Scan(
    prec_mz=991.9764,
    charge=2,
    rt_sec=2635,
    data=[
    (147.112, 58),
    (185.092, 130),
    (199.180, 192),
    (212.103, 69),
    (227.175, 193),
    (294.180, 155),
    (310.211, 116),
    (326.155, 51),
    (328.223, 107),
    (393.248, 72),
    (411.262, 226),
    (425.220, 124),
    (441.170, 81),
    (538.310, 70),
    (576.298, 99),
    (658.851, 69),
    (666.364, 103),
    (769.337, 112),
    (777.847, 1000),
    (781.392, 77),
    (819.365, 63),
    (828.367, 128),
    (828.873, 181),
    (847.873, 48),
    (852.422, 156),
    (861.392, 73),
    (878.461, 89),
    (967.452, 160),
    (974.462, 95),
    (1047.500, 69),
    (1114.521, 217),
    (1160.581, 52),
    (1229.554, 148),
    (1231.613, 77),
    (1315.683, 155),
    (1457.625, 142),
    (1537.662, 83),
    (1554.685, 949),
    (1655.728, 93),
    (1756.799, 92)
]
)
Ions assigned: 147.112 is y1, 199.180 is a2, 212.103 is internal PN, 227.175 is b2, 294.180 is y2, 310.211 is b3-H2O, 328.223 is b3, 411.262 is b4-H2O, 425.220 is y3, 441.170 is internal PNND, 538.310 is y4, 666.364 is y5, 769.337 is y13-NH3++, 777.847 is y13++, 781.392 is y6, 819.365 is y14-H2O++, 828.367 is y14++, 828.873 is y14++ 13C, 852.422 is y7, 967.452 is y8, 1114.521 is y9, 1229.554 is y10, 1457.625 is y12, 1537.662 is y13-NH3, 1554.685 is y13, 1655.728 is y14, 1756.799 is y15
Sequence: LLTTPNNDFDADQLMFK
Certainty: very high, 99%
Next best: none in contention
Molecular formula: C88H135N21O29S
Calculated mass: 1981.9455 Da
Error: -3.7 ppm
Intensity explained: 83%
Precursor neutral mass: 1981.938 Da
Residues whose order the peaks leave open: none

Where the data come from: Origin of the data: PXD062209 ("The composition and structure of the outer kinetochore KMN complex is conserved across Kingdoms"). Sample from Arabidopsis thaliana. Arabidopsis cell cultures expressing GSrhino-tagged baits; GSrhino affinity pull-down, on-bead tryptic digestion; LC-MS/MS on Q Exactive; NSAF-based filtering against a control AP-MS dataset. The sample: material: cell suspension culture; extract: GSrhino affinity purification, on-bead digest. For digestion, trypsin was used. Mass spectrometer used: Q Exactive.